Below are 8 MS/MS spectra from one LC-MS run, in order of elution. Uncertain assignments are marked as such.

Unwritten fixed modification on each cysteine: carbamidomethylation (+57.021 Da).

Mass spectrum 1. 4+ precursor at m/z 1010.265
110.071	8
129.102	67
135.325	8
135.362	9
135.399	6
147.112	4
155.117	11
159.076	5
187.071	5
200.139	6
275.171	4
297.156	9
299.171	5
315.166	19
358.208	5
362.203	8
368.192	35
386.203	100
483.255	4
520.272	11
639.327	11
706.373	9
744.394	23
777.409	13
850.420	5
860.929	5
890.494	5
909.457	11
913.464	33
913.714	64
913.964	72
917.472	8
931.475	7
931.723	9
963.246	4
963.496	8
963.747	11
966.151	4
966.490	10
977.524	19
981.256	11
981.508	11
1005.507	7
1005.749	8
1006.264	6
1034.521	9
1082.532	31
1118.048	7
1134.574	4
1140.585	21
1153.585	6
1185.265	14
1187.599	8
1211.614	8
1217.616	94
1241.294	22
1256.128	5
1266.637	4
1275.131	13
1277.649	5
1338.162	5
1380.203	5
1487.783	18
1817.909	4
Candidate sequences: {"DAKAPPGCLTPERIPEVHHISQDPLHYSIASVSASQK isolated at M+2": "secure"}
Explained peaks:
110.071	8	imm(H)
129.102	67	y1-18
135.325	8	n/a
135.362	9	n/a
135.399	6	n/a
147.112	4	y1
155.117	11	n/a
159.076	5	a2
187.071	5	b2
200.139	6	internal-AK
275.171	4	y2
297.156	9	b3-18
299.171	5	n/a
315.166	19	b3
358.208	5	a4
362.203	8	y3
368.192	35	b4-18
386.203	100	b4
483.255	4	b5
520.272	11	y5
639.327	11	y12(2+)
706.373	9	y7
744.394	23	y14(2+)
777.409	13	y8
850.420	5	b23(3+)
860.929	5	n/a
890.494	5	y9
909.457	11	y17(2+)
913.464	33	n/a
913.714	64	n/a
913.964	72	n/a
917.472	8	n/a
931.475	7	n/a
931.723	9	n/a
963.246	4	y35(4+)
963.496	8	y35(4+) M+1
963.747	11	y35(4+) M+2
966.151	4	b26(3+)
966.490	10	b26(3+) M+1
977.524	19	y10
981.256	11	n/a
981.508	11	n/a
1005.507	7	p-17(4+)
1005.749	8	n/a
1006.264	6	n/a
1034.521	9	y19(2+)
1082.532	31	n/a
1118.048	7	n/a
1134.574	4	n/a
1140.585	21	y11
1153.585	6	b21(2+)
1185.265	14	y32(3+)
1187.599	8	n/a
1211.614	8	n/a
1217.616	94	b22(2+)
1241.294	22	y34(3+)
1256.128	5	n/a
1266.637	4	n/a
1275.131	13	b23(2+)
1277.649	5	y12
1338.162	5	n/a
1380.203	5	b25(2+)
1487.783	18	y14
1817.909	4	y17

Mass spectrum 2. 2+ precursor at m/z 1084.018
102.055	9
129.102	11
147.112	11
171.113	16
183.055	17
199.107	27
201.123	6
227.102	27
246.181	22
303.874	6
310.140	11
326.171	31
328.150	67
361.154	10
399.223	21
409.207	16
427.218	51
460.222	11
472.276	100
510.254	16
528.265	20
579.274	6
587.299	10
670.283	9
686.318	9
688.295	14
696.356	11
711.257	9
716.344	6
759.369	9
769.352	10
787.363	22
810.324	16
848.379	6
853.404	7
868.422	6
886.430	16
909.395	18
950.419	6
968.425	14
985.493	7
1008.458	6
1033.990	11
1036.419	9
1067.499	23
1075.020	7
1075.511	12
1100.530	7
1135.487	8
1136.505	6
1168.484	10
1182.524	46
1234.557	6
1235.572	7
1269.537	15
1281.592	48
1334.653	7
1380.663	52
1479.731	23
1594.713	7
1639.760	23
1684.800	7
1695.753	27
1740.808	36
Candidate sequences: {"TPEVTCVVVDVS[+27.9949]HEDPEVK": "probable"}
Explained peaks:
102.055	9	imm(E)
129.102	11	y1-18
147.112	11	y1
171.113	16	a2
183.055	17	n/a
199.107	27	b2
201.123	6	internal-VT
227.102	27	internal-PE
246.181	22	y2
303.874	6	n/a
310.140	11	b3-18
326.171	31	internal-PEV
328.150	67	b3
361.154	10	internal-VTC
399.223	21	a4
409.207	16	b4-18
427.218	51	b4
460.222	11	internal-VTCV
472.276	100	y4
510.254	16	b5-18
528.265	20	b5
579.274	6	n/a
587.299	10	y5
670.283	9	b6-18
686.318	9	internal-PEVTCV
688.295	14	b6
696.356	11	n/a
711.257	9	n/a
716.344	6	y6
759.369	9	a7
769.352	10	b7-18
787.363	22	b7
810.324	16	n/a
848.379	6	b15(2+)
853.404	7	y7
868.422	6	b8-18
886.430	16	b8
909.395	18	n/a
950.419	6	y8-18
968.425	14	y8
985.493	7	b9
1008.458	6	n/a
1033.990	11	n/a
1036.419	9	n/a
1067.499	23	y9
1075.020	7	n/a
1075.511	12	n/a
1100.530	7	b10
1135.487	8	n/a
1136.505	6	n/a
1168.484	10	n/a
1182.524	46	y10
1234.557	6	n/a
1235.572	7	n/a
1269.537	15	n/a
1281.592	48	y11
1334.653	7	n/a
1380.663	52	y12
1479.731	23	y13
1594.713	7	n/a
1639.760	23	y14
1684.800	7	n/a
1695.753	27	b15
1740.808	36	y15

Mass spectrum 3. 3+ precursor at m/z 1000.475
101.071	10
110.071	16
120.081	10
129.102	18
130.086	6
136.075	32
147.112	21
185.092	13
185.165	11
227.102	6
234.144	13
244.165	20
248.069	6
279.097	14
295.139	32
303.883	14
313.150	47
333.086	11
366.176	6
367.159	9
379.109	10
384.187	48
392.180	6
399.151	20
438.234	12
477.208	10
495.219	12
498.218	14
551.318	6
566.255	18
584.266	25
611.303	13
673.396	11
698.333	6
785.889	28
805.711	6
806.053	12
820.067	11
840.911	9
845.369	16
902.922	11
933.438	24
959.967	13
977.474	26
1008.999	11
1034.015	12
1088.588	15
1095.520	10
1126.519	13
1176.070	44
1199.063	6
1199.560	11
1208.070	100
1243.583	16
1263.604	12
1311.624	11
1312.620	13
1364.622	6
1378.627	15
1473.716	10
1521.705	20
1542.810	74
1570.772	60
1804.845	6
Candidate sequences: {"EAPSQAPEGDVISM[+15.9949]PPLHTSEEELGFSK isolated at M+1": "probable"}
Explained peaks:
101.071	10	imm(Q)
110.071	16	imm(H)
120.081	10	imm(F)
129.102	18	y1-18
130.086	6	y1-17
136.075	32	n/a
147.112	21	y1
185.092	13	n/a
185.165	11	n/a
227.102	6	n/a
234.144	13	y2
244.165	20	n/a
248.069	6	n/a
279.097	14	n/a
295.139	32	internal-PSQ-18
303.883	14	n/a
313.150	47	internal-PSQ
333.086	11	n/a
366.176	6	n/a
367.159	9	b4-18
379.109	10	n/a
384.187	48	internal-APSQ
392.180	6	n/a
399.151	20	internal-PEGD
438.234	12	y4
477.208	10	n/a
495.219	12	b5-18
498.218	14	internal-PEGDV
551.318	6	y5
566.255	18	b6-18
584.266	25	b6
611.303	13	internal-PEGDVI
673.396	11	n/a
698.333	6	n/a
785.889	28	y14(2+)
805.711	6	n/a
806.053	12	n/a
820.067	11	n/a
840.911	9	n/a
845.369	16	n/a
902.922	11	y16(2+)
933.438	24	y26(3+)
959.967	13	n/a
977.474	26	n/a
1008.999	11	y18(2+)
1034.015	12	n/a
1088.588	15	n/a
1095.520	10	n/a
1126.519	13	y10
1176.070	44	y22-64(2+)
1199.063	6	y22-18(2+)
1199.560	11	y22-17(2+)
1208.070	100	y22(2+)
1243.583	16	y23(2+)
1263.604	12	n/a
1311.624	11	n/a
1312.620	13	n/a
1364.622	6	b14-64
1378.627	15	n/a
1473.716	10	y13
1521.705	20	n/a
1542.810	74	n/a
1570.772	60	y14
1804.845	6	y16

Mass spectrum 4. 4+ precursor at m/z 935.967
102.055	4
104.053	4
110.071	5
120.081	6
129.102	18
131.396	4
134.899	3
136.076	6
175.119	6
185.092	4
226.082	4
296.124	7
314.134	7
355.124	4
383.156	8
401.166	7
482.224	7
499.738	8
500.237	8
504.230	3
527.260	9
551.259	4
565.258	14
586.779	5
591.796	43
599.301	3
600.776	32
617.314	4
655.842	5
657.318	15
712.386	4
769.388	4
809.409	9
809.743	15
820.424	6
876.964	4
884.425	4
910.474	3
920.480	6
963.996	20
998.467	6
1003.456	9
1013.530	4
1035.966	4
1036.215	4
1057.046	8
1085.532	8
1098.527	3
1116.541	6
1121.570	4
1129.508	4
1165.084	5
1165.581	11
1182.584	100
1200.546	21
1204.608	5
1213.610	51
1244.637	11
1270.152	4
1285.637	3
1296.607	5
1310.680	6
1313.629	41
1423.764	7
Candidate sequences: {"KHNLFEDNMALPSESVSSLTDLKPPTGSNQASPAR isolated at M+2": "secure"}
Explained peaks:
102.055	4	imm(E)
104.053	4	imm(M)
110.071	5	imm(H)
120.081	6	imm(F)
129.102	18	n/a
131.396	4	n/a
134.899	3	n/a
136.076	6	n/a
175.119	6	y1
185.092	4	internal-PS
226.082	4	n/a
296.124	7	internal-PSE-18
314.134	7	internal-PSE
355.124	4	n/a
383.156	8	n/a
401.166	7	internal-PSES
482.224	7	n/a
499.738	8	b8(2+)
500.237	8	internal-PSESV
504.230	3	n/a
527.260	9	n/a
551.259	4	n/a
565.258	14	b9(2+)
586.779	5	n/a
591.796	43	y12(2+)
599.301	3	n/a
600.776	32	b10(2+)
617.314	4	n/a
655.842	5	y13(2+)
657.318	15	b11(2+)
712.386	4	y14(2+)
769.388	4	n/a
809.409	9	y24(3+)
809.743	15	y24(3+) M+1
820.424	6	y16(2+)
876.964	4	y17(2+)
884.425	4	b7
910.474	3	n/a
920.480	6	y18(2+)
963.996	20	y19(2+)
998.467	6	b8
1003.456	9	n/a
1013.530	4	y20(2+)
1035.966	4	n/a
1036.215	4	n/a
1057.046	8	y21(2+)
1085.532	8	y11
1098.527	3	n/a
1116.541	6	n/a
1121.570	4	y22(2+)
1129.508	4	b9
1165.084	5	y23(2+)
1165.581	11	y23(2+) M+1
1182.584	100	y12
1200.546	21	b10
1204.608	5	y24-18(2+)
1213.610	51	y24(2+)
1244.637	11	n/a
1270.152	4	y25(2+)
1285.637	3	a11
1296.607	5	b11-17
1310.680	6	y13
1313.629	41	b11
1423.764	7	y14

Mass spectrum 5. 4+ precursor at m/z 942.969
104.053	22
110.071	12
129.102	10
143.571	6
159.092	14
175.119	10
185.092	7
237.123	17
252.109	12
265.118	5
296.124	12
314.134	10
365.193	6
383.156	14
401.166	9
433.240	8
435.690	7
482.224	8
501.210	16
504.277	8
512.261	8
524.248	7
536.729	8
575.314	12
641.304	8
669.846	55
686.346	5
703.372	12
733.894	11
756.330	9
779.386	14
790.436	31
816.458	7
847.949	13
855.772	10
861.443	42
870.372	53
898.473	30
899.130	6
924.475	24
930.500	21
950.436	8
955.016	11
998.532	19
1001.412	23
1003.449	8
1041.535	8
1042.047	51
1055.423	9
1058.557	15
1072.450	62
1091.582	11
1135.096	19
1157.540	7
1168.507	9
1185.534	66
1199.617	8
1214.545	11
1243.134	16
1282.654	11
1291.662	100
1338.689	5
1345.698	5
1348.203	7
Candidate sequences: {"HNLFEDNMALPSESVSSLTDLKPPTGSNQASPARR isolated at M+2": "secure"}
Explained peaks:
104.053	22	imm(M)
110.071	12	imm(H)
129.102	10	n/a
143.571	6	n/a
159.092	14	n/a
175.119	10	y1
185.092	7	internal-PS
237.123	17	n/a
252.109	12	b2
265.118	5	n/a
296.124	12	internal-PSE-18
314.134	10	internal-PSE
365.193	6	b3
383.156	14	n/a
401.166	9	internal-PSES
433.240	8	n/a
435.690	7	b7(2+)
482.224	8	n/a
501.210	16	b8(2+)
504.277	8	n/a
512.261	8	b4
524.248	7	n/a
536.729	8	b9(2+)
575.314	12	n/a
641.304	8	b5
669.846	55	y13(2+)
686.346	5	n/a
703.372	12	n/a
733.894	11	y14(2+)
756.330	9	b6
779.386	14	n/a
790.436	31	y15(2+)
816.458	7	n/a
847.949	13	y16(2+)
855.772	10	n/a
861.443	42	y25(3+)
870.372	53	b7
898.473	30	y17(2+)
899.130	6	y26(3+)
924.475	24	n/a
930.500	21	n/a
950.436	8	n/a
955.016	11	y18(2+)
998.532	19	y19(2+)
1001.412	23	b8
1003.449	8	n/a
1041.535	8	n/a
1042.047	51	y20(2+)
1055.423	9	b9-17
1058.557	15	n/a
1072.450	62	b9
1091.582	11	y21(2+)
1135.096	19	y22(2+)
1157.540	7	a10
1168.507	9	b10-17
1185.534	66	b10
1199.617	8	y23(2+)
1214.545	11	n/a
1243.134	16	y24(2+)
1282.654	11	y25-18(2+)
1291.662	100	y25(2+)
1338.689	5	y13
1345.698	5	n/a
1348.203	7	y26(2+)

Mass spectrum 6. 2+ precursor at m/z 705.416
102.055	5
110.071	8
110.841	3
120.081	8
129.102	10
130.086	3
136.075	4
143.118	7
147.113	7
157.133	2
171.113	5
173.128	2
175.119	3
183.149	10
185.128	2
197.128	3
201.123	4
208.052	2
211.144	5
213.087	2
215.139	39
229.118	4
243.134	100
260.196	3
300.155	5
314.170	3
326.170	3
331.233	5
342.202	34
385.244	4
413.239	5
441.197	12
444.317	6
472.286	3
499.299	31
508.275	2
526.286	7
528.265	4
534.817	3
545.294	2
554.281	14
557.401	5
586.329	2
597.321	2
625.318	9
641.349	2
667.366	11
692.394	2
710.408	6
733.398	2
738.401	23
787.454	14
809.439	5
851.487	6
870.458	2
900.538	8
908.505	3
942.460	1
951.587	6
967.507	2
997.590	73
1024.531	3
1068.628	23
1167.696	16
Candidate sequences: {"LEVAPIS[+27.9949]DIIAIK": "favoured"}
Explained peaks:
102.055	5	imm(E)
110.071	8	n/a
110.841	3	n/a
120.081	8	n/a
129.102	10	y1-18
130.086	3	y1-17
136.075	4	n/a
143.118	7	internal-VA-28
147.113	7	y1
157.133	2	internal-IA-28
171.113	5	internal-VA
173.128	2	n/a
175.119	3	n/a
183.149	10	internal-PI-28
185.128	2	internal-IA
197.128	3	n/a
201.123	4	internal-EV-28
208.052	2	n/a
211.144	5	internal-PI
213.087	2	n/a
215.139	39	a2
229.118	4	internal-EV
243.134	100	b2
260.196	3	y2
300.155	5	internal-EVA
314.170	3	n/a
326.170	3	internal-PIS[+27.9949]
331.233	5	y3
342.202	34	b3
385.244	4	a4
413.239	5	b4
441.197	12	internal-PIS[+27.9949]D
444.317	6	y4
472.286	3	n/a
499.299	31	y9(2+)
508.275	2	n/a
526.286	7	n/a
528.265	4	n/a
534.817	3	y10(2+)
545.294	2	n/a
554.281	14	internal-PIS[+27.9949]DI
557.401	5	y5
586.329	2	n/a
597.321	2	n/a
625.318	9	n/a
641.349	2	n/a
667.366	11	internal-PIS[+27.9949]DII
692.394	2	n/a
710.408	6	a7
733.398	2	n/a
738.401	23	b7
787.454	14	y7
809.439	5	n/a
851.487	6	n/a
870.458	2	n/a
900.538	8	y8
908.505	3	n/a
942.460	1	n/a
951.587	6	n/a
967.507	2	n/a
997.590	73	y9
1024.531	3	n/a
1068.628	23	y10
1167.696	16	y11

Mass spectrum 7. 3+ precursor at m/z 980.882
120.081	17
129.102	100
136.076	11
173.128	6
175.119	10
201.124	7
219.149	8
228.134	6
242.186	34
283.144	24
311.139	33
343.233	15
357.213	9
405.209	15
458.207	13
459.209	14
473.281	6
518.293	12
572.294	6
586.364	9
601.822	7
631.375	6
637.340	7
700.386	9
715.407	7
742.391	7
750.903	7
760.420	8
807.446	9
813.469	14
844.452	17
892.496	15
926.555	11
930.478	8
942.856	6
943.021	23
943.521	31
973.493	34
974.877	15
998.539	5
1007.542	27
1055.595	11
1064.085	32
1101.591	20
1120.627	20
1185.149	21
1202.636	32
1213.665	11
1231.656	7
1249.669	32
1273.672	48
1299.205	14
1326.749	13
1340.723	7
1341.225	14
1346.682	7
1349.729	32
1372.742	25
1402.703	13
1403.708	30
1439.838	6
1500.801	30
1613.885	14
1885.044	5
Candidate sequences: {"LKTVEELLETGLIQVATKEEELNAIR isolated at M+1": "secure"}
Explained peaks:
120.081	17	n/a
129.102	100	n/a
136.076	11	n/a
173.128	6	internal-TV-28
175.119	10	y1
201.124	7	internal-TV
219.149	8	n/a
228.134	6	internal-QV
242.186	34	b2
283.144	24	n/a
311.139	33	n/a
343.233	15	b3
357.213	9	n/a
405.209	15	n/a
458.207	13	n/a
459.209	14	internal-TVEE
473.281	6	y4
518.293	12	n/a
572.294	6	n/a
586.364	9	y5
601.822	7	y10(2+)
631.375	6	n/a
637.340	7	y11(2+)
700.386	9	b6
715.407	7	y6
742.391	7	y13-17(2+)
750.903	7	y13(2+)
760.420	8	n/a
807.446	9	y14(2+)
813.469	14	b7
844.452	17	y7
892.496	15	y16(2+)
926.555	11	b8
930.478	8	n/a
942.856	6	y25(3+)
943.021	23	y17(2+)
943.521	31	y17(2+) M+1
973.493	34	y8
974.877	15	p-17(3+)
998.539	5	y18-18(2+)
1007.542	27	y18(2+)
1055.595	11	b9
1064.085	32	y19(2+)
1101.591	20	y9
1120.627	20	y20(2+)
1185.149	21	y21(2+)
1202.636	32	y10
1213.665	11	b11
1231.656	7	n/a
1249.669	32	y22(2+)
1273.672	48	y11
1299.205	14	y23(2+)
1326.749	13	b12
1340.723	7	y24-18(2+)
1341.225	14	y24-17(2+)
1346.682	7	n/a
1349.729	32	y24(2+)
1372.742	25	y12
1402.703	13	n/a
1403.708	30	n/a
1439.838	6	b13
1500.801	30	y13
1613.885	14	y14
1885.044	5	y17

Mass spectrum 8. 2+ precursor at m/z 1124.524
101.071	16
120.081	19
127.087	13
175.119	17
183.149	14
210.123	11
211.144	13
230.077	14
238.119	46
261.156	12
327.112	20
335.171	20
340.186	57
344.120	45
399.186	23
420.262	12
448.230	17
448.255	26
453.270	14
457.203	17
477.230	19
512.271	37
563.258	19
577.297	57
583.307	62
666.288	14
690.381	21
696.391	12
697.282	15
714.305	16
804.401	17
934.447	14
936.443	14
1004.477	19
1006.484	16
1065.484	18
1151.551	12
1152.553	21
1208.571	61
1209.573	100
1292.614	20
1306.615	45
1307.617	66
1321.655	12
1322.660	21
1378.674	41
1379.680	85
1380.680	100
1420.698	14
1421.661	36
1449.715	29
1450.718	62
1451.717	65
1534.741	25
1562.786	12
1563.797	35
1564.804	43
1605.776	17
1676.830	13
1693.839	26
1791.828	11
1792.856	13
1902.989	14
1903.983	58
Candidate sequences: {"NN[+0.9840]NIDAAIENIENMLTSENK": "favoured", "N[+0.9840]NNIDAAIENIENMLTSENK": "outside chance"}
Explained peaks (first sequence):
101.071	16	n/a
120.081	19	n/a
127.087	13	n/a
175.119	17	n/a
183.149	14	n/a
210.123	11	n/a
211.144	13	n/a
230.077	14	b2
238.119	46	n/a
261.156	12	y2
327.112	20	n/a
335.171	20	n/a
340.186	57	n/a
344.120	45	b3
399.186	23	n/a
420.262	12	n/a
448.230	17	n/a
448.255	26	n/a
453.270	14	n/a
457.203	17	b4
477.230	19	y4
512.271	37	n/a
563.258	19	n/a
577.297	57	n/a
583.307	62	n/a
666.288	14	n/a
690.381	21	n/a
696.391	12	n/a
697.282	15	b7-17
714.305	16	b7
804.401	17	n/a
934.447	14	n/a
936.443	14	y8
1004.477	19	n/a
1006.484	16	n/a
1065.484	18	y9
1151.551	12	n/a
1152.553	21	n/a
1208.571	61	n/a
1209.573	100	n/a
1292.614	20	y11
1306.615	45	n/a
1307.617	66	n/a
1321.655	12	n/a
1322.660	21	n/a
1378.674	41	n/a
1379.680	85	n/a
1380.680	100	n/a
1420.698	14	n/a
1421.661	36	y12
1449.715	29	n/a
1450.718	62	n/a
1451.717	65	n/a
1534.741	25	y13
1562.786	12	n/a
1563.797	35	n/a
1564.804	43	n/a
1605.776	17	y14
1676.830	13	n/a
1693.839	26	n/a
1791.828	11	y16
1792.856	13	n/a
1902.989	14	n/a
1903.983	58	n/a

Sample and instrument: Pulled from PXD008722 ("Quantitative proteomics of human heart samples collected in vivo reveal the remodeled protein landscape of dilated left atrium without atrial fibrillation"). Sample origin: Homo sapiens. Sample details: material: right atrium biopsy; clinical group: mitral valve regurgitation; fraction: 4. The peptides result from digestion with trypsin. Acquisition details: instrument Q Exactive, fragmentation HCD.